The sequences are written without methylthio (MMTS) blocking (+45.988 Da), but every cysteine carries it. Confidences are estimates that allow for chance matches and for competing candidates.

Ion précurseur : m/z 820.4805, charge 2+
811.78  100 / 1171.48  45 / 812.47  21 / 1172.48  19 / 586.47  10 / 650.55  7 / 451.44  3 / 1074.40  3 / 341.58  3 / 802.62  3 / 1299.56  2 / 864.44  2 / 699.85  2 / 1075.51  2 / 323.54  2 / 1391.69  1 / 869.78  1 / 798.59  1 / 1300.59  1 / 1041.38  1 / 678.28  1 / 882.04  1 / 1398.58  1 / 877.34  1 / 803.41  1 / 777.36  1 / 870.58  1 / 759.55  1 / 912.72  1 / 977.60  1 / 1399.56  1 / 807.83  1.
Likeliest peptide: QLVKPPISVFGLEGR [confident, 99%]
Modified residues: none
Calculated mass: 1638.9457 Da
Precursor mass error: +0.4 ppm
Explained intensity: 88%
Backbone bonds with an ion: 5 of 14
Protein match: Oligomycin sensitivity conferral protein (BEMITA_LOCUS4477, A0A9P0A8A5)
Organism: Bemisia tabaci
Peak identities:
parent-H2O++ 811.78
y11 1171.48
parent-NH3++ 812.47
y11 13C 1172.48
y11++ 586.47
y12++ 650.55
y10 1074.40
y12 1299.56
y8 864.44
y13++ 699.85
y10 13C 1075.51
y12 13C 1300.59

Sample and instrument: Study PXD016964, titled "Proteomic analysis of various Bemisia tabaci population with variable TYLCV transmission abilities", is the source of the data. Species sampled: Bemisia tabaci. Experimental condition: material: whole adult insects; medium: cotton seedlings. Enzyme used for proteolysis: trypsin. Recorded on LTQ Orbitrap Velos. The fragment scans are low resolution (about ±0.5 m/z).